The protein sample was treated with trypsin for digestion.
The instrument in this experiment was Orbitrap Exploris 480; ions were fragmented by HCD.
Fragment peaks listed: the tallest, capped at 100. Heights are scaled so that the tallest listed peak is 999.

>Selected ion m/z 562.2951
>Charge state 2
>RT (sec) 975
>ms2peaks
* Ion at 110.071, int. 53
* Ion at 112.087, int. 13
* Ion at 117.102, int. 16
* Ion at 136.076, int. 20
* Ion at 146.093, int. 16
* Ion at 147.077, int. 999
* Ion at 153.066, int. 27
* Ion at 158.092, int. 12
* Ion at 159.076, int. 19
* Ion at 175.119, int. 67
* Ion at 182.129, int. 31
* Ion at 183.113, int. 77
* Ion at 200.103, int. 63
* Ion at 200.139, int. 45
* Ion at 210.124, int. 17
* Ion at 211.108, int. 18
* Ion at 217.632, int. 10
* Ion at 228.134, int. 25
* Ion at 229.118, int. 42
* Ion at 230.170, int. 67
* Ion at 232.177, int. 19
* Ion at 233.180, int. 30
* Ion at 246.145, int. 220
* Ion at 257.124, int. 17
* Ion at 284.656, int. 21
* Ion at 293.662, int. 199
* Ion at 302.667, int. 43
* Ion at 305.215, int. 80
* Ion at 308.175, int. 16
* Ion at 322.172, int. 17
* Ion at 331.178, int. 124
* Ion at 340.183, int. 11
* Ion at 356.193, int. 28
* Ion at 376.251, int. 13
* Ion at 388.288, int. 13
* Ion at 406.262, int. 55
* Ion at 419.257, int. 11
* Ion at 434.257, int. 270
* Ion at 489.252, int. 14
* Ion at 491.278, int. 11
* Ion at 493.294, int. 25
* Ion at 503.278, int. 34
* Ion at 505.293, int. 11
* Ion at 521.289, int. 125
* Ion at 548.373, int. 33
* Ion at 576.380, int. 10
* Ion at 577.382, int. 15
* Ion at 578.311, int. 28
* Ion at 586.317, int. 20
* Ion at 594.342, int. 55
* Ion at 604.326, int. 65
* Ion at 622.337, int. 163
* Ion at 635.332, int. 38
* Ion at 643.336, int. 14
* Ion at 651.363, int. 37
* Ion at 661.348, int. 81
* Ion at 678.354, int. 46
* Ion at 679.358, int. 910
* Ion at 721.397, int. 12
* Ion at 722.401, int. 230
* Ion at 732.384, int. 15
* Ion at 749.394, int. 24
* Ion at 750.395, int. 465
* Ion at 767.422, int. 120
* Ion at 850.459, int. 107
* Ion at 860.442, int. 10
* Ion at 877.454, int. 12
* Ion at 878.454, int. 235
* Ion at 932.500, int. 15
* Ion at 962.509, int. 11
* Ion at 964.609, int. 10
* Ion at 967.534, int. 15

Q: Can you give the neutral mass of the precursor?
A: A neutral mass of 1122.576 Da follows from (m/z − 1.00728) × 2.

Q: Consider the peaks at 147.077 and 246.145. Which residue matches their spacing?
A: The difference is 99.068, which corresponds to valine (V), residue mass 99.068.

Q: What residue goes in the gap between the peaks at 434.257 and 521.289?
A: The distance between the peaks is 87.032, which fits the residue mass of serine (S), 87.032.

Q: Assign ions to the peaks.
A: 147.08 (y1 +Q), 246.15 (y2 +V), 434.26 (b1 +(+304.21)-E), 521.29 (b2 +S), 622.34 (b3 +T), 679.36 (b4 +G), 750.40 (b5 +A), 878.45 (b6 +Q), 228.13 (y2-H2O), 229.12 (y2-NH3), 356.19 (y3-H2O), 503.28 (b2-H2O), 604.33 (b3-H2O), 661.35 (b4-H2O), 732.38 (b5-H2O), 860.44 (b6-H2O), 406.26 (a1), 493.29 (a2), 594.34 (a3), 651.36 (a4), 722.40 (a5), 850.46 (a6), 159.08 (int. TG), 200.10 (int. AQ), 257.12 (int. GAQ), 305.22 (intact tag)

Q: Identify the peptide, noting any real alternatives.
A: (+304.21)-ESTGAQVQ (confident, 99%)

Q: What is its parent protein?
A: Poly(rC)-binding protein 1 (PCBP1, Q15365), residues 125 to 132 (shared; other genes: 2).

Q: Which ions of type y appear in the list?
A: y1 and y2.

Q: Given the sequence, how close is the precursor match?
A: From the calculated m/z, 562.2994, an error of -7.6 ppm follows.

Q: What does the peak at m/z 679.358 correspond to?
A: The ion observed at m/z 679.358 is b4. It represents the first 4 residues (ESTG), charge 1+.